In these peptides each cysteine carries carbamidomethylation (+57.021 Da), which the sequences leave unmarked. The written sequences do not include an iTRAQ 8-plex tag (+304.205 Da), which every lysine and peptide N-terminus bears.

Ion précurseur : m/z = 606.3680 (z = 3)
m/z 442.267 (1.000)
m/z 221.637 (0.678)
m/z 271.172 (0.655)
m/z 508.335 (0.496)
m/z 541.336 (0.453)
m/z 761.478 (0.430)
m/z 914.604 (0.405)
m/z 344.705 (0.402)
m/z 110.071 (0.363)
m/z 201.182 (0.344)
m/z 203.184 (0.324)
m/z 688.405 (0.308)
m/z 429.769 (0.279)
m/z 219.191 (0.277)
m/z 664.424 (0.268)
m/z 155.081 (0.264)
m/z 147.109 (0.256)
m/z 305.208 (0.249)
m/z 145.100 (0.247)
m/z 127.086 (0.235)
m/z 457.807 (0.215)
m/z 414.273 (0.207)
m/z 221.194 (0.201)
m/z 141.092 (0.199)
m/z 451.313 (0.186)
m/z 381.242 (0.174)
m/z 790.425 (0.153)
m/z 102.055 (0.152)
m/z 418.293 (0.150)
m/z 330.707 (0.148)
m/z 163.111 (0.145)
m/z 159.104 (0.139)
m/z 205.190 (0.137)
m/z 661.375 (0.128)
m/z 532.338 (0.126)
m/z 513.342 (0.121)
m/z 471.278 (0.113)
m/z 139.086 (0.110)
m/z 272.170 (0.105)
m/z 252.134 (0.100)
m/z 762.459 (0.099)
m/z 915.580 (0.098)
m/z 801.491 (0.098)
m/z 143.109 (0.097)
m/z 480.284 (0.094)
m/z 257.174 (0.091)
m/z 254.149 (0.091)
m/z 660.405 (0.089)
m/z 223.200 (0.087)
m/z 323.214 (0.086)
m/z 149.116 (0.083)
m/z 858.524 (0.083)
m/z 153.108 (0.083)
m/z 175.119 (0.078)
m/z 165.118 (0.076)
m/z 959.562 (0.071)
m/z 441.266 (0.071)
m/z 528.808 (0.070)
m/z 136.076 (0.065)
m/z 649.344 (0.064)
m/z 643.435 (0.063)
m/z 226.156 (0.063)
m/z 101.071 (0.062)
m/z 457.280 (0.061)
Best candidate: HVFLTGPPGVGK
Conf.: 0.99
Mods: only the fixed ones
Formula: C71[13C]14H137N21[15N]2O20
Calculated mass: 1816.0821 Da
Intensity explained: 59%
Backbone bonds with an ion: 9 of 11
Neutral mass: 1816.082 Da
Residues the ladder does not order: T5-G6, G9-V10
Identified fragments:
* 451.31 = y1 +K
* 508.34 = y2 +G
* 664.42 = y4 +GV
* 761.48 = y5 +P
* 381.24 = y5(2+)
* 858.52 = y6 +P
* 429.77 = y6(2+)
* 442.27 = b1 +H
* 221.64 = b1(2+)
* 541.34 = b2 +V
* 271.17 = b2(2+)
* 688.41 = b3 +F
* 344.71 = b3(2+)
* 801.49 = b4 +L
* 959.56 = b6 +TG
* 480.28 = b6(2+)
* 528.81 = b7(2+) +P
* 471.28 = b6-H2O(2+)
* 414.27 = a1
* 513.34 = a2
* 660.41 = a3
* 127.09 = int GP-CO
* 155.08 = int GP
* 252.13 = int GPP
* 254.15 = int PGV
* 110.07 = immonium H
* 305.21 = whole tag

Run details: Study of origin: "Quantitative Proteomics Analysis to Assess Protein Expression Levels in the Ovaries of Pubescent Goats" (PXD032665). Sample from Capra hircus. Sample details: strain: Anhui white goat; material: ovary; itraq mix: prepubertal and pubertal ovaries. Proteins were subjected to digestion with trypsin. Measurements were performed with Q Exactive HF as the instrument.